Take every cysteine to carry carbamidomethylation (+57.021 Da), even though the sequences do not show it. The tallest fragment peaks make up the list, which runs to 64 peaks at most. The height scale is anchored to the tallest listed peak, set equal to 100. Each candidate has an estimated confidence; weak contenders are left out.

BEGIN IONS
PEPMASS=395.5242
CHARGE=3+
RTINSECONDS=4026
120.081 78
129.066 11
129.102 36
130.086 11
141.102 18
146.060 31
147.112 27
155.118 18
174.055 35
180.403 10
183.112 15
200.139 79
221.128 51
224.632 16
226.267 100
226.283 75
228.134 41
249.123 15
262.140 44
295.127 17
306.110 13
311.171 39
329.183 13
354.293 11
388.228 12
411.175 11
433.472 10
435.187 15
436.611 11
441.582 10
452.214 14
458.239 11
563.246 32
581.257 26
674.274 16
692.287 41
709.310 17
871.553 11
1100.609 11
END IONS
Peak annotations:
mz,ion
147.112,y1
262.140,y2
452.214,y3
581.257,y4
709.310,y5
228.134,b2
329.183,b3
129.102,y1-H2O
130.086,y1-NH3
435.187,y3-NH3
563.246,y4-H2O
692.287,y5-NH3
311.171,b3-H2O
458.239,b4-H2O
200.139,a2
221.128,int(TF-CO)
249.123,int(TF)
306.110,int(W[Trp->Kynurenin]D)
120.081,imm. F
Proposed sequence: NITFQEW[Trp->Kynurenin]DK
Estimated confidence: fairly confident
Molecular formula: C53H77N13O18; Calculated monoisotopic mass: 1183.5510 Da; Precursor mass error: -0.2 ppm; Bonds covered: 7 of 8; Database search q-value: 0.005; From protein: glutamate--tRNA ligase (CHLRE_11g467547v5, A8JF35); Protein's organism: Chlamydomonas reinhardtii; Precursor neutral mass: 1183.551 Da; Order taken from the database: N1-I2

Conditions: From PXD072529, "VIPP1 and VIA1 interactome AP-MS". The study's record names Synechocystis sp. PCC 6803 and Chlamydomonas reinhardtii. Sample details: extract: co-immunoprecipitation eluate, in-gel trypsin digest. Digestion: trypsin. Fragmentation type: HCD.